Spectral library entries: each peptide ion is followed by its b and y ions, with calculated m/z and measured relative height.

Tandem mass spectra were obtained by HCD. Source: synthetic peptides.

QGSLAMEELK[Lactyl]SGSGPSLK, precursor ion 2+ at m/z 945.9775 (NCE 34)
147.113 Th / 235 = y(1)
186.087 Th / 279 = b(2)
260.197 Th / 100 = y(2)
273.119 Th / 374 = b(3)
347.229 Th / 46 = y(3)
386.203 Th / 52 = b(4)
444.282 Th / 341 = y(4)
457.241 Th / 95 = b(5)
501.303 Th / 484 = y(5)
588.281 Th / 41 = b(6)
588.335 Th / 212 = y(6)
645.357 Th / 588 = y(7)
732.389 Th / 1000 = y(8)
846.366 Th / 35 = b(8)
932.505 Th / 613 = y(9)
959.450 Th / 25 = b(9)
1045.589 Th / 494 = y(10)
1174.631 Th / 454 = y(11)
1303.674 Th / 540 = y(12)
1434.714 Th / 604 = y(13)
1505.752 Th / 441 = y(14)
1618.836 Th / 73 = y(15)
1705.868 Th / 44 = y(16)

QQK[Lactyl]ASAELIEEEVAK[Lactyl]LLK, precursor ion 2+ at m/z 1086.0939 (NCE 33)
147.113 Th / 438 = y(1)
257.124 Th / 1000 = b(2)
260.197 Th / 556 = y(2)
373.281 Th / 327 = y(3)
457.241 Th / 474 = b(3)
573.397 Th / 681 = y(4)
644.434 Th / 886 = y(5)
743.503 Th / 504 = y(6)
1001.588 Th / 394 = y(8)
1130.630 Th / 615 = y(9)
1243.714 Th / 620 = y(10)
1356.798 Th / 503 = y(11)
1598.791 Th / 275 = b(14)
1643.910 Th / 545 = y(14)

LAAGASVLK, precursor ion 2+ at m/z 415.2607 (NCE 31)
147.113 Th / 55 = y(1)
185.128 Th / 599 = b(2)
256.166 Th / 40 = b(3)
259.171 Th / 2 = y(5)^2+
260.197 Th / 135 = y(2)
287.682 Th / 5 = y(6)^2+
313.187 Th / 14 = b(4)
323.200 Th / 35 = y(7)^2+
358.719 Th / 4 = y(8)^2+
359.265 Th / 36 = y(3)
384.224 Th / 1 = b(5)
446.297 Th / 76 = y(4)
471.256 Th / 4 = b(6)
517.334 Th / 72 = y(5)
570.325 Th / 8 = b(7)
574.356 Th / 286 = y(6)
645.393 Th / 1000 = y(7)
716.430 Th / 608 = y(8)

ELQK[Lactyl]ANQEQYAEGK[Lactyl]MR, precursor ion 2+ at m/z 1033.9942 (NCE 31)
175.119 Th / 417 = y(1)
306.159 Th / 285 = y(2)
371.193 Th / 586 = b(3)
563.297 Th / 1000 = y(4)
571.309 Th / 258 = b(4)
642.346 Th / 500 = b(5)
688.328 Th / 203 = b(11)^2+
692.340 Th / 298 = y(5)
763.377 Th / 701 = y(6)
884.447 Th / 37 = b(7)
912.931 Th / 121 = y(14)^2+
926.440 Th / 773 = y(7)
1013.490 Th / 49 = b(8)
1054.499 Th / 378 = y(8)
1183.541 Th / 595 = y(9)
1311.600 Th / 120 = y(10)
1425.643 Th / 777 = y(11)
1496.680 Th / 917 = y(12)
1824.854 Th / 143 = y(14)

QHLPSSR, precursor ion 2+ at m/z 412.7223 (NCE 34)
175.119 Th / 1000 = y(1)
266.125 Th / 21 = b(2)
282.150 Th / 15 = b(5)^2+
325.666 Th / 23 = b(6)^2+
379.209 Th / 10 = b(3)
563.294 Th / 9 = b(5)

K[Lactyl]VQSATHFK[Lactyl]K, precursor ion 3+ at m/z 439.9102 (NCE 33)
147.113 Th / 495 = y(1)
258.145 Th / 52 = b(4)^2+
300.192 Th / 340 = b(2)
316.182 Th / 618 = y(4)^2+
347.229 Th / 771 = y(2)
366.706 Th / 350 = y(5)^2+
402.224 Th / 83 = y(6)^2+
428.250 Th / 170 = b(3)
445.740 Th / 272 = y(7)^2+
494.297 Th / 1000 = y(3)
509.769 Th / 213 = y(8)^2+
515.282 Th / 78 = b(4)
559.304 Th / 305 = y(9)^2+
586.309 Th / 101 = b(9)^2+
631.356 Th / 558 = y(4)
732.404 Th / 381 = y(5)
803.441 Th / 340 = y(6)
890.473 Th / 924 = y(7)
971.495 Th / 40 = b(8)
1018.532 Th / 54 = y(8)

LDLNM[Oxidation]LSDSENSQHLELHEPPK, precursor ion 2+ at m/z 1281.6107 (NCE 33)
147.113 Th / 157 = y(1)
229.118 Th / 69 = b(2)
244.166 Th / 278 = y(2)
341.218 Th / 1000 = y(3)

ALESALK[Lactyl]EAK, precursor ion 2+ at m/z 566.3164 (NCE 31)
147.113 Th / 286 = y(1)
185.128 Th / 1000 = b(2)
218.150 Th / 137 = y(2)
314.171 Th / 193 = b(3)
330.700 Th / 18 = y(5)^2+
347.193 Th / 209 = y(3)
366.219 Th / 30 = y(6)^2+
401.203 Th / 127 = b(4)
409.735 Th / 28 = y(7)^2+
472.240 Th / 30 = b(5)
474.256 Th / 30 = y(8)^2+
547.309 Th / 441 = y(4)
660.393 Th / 315 = y(5)
731.430 Th / 343 = y(6)
818.462 Th / 813 = y(7)
914.483 Th / 18 = b(8)
947.504 Th / 828 = y(8)
1060.589 Th / 19 = y(9)

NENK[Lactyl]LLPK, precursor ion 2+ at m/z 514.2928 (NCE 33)
147.113 Th / 706 = y(1)
244.093 Th / 1000 = b(2)
244.166 Th / 456 = y(2)
358.136 Th / 951 = b(3)
670.450 Th / 753 = y(5)
913.535 Th / 68 = y(7)

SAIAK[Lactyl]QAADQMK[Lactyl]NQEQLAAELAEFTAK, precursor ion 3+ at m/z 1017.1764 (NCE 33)
147.113 Th / 362 = y(1)
159.076 Th / 71 = b(2)
218.150 Th / 94 = y(2)
272.160 Th / 553 = b(3)
319.198 Th / 300 = y(3)
343.198 Th / 193 = b(4)
466.266 Th / 448 = y(4)
543.314 Th / 382 = b(5)
595.309 Th / 309 = y(5)
666.346 Th / 351 = y(6)
671.372 Th / 186 = b(6)
742.409 Th / 195 = b(7)
779.430 Th / 422 = y(7)
813.446 Th / 119 = b(8)
908.472 Th / 411 = y(8)
928.473 Th / 87 = b(9)
979.509 Th / 710 = y(9)
1050.547 Th / 1000 = y(10)
1056.532 Th / 175 = b(10)
1163.631 Th / 431 = y(11)
1187.573 Th / 344 = b(11)
1291.689 Th / 267 = y(12)
1387.689 Th / 100 = b(12)
1420.732 Th / 259 = y(13)
1548.790 Th / 64 = y(14)
1662.833 Th / 92 = y(15)

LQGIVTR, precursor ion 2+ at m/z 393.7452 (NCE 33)
175.119 Th / 874 = y(1)
242.150 Th / 102 = b(2)
273.174 Th / 37 = y(5)^2+
276.167 Th / 39 = y(2)
299.171 Th / 24 = b(3)
375.235 Th / 199 = y(3)
488.319 Th / 664 = y(4)
545.341 Th / 1000 = y(5)
673.399 Th / 714 = y(6)